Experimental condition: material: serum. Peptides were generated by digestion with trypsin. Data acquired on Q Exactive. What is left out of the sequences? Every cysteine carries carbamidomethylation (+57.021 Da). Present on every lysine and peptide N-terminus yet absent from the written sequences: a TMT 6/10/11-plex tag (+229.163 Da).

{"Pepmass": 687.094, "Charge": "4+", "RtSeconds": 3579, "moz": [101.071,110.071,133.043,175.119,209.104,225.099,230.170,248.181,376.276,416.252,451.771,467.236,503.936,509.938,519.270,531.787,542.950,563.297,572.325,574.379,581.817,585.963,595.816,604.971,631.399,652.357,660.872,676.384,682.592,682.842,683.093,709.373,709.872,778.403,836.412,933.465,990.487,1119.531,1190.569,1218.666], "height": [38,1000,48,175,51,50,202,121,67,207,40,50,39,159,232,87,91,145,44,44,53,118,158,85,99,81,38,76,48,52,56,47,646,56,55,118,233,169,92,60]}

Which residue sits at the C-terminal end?
Arginine, written R.

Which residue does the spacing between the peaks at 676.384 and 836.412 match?
With a residue mass of 160.031, cysteine (C) with carbamidomethylation matches the gap of 160.028.

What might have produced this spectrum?
1. KEDACQLDHAEGPCLGMVTR (0.99)

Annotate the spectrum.
101.07 imm. Q; 110.07 imm. H; 133.04 imm. C(cam); 175.12 y1+; 209.10 int(HA); 230.17 intact tag; 416.25 b3++; 451.77 b4++; 467.24 y8++; 519.27 b9+++; 531.79 b5++; 542.95 b10+++; 563.30 y5+; 585.96 b11+++; 595.82 b6++; 604.97 b12+++; 652.36 b7++; 676.38 y6+; 682.59 precursor-H2O++++; 682.84 precursor-NH3++++; 683.09 precursor-NH3++++ M+1; 709.87 b8++; 778.40 b9++; 836.41 y7+; 933.47 y8+; 990.49 y9+; 1119.53 y10+; 1190.57 y11+

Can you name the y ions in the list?
y1, y5, y6, y7, y8, y9, y10 and y11.

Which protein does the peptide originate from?
Protein AMBP (AMBP, A0A8P0N689), residues 227 to 246 (other genes whose proteins hold it: 1).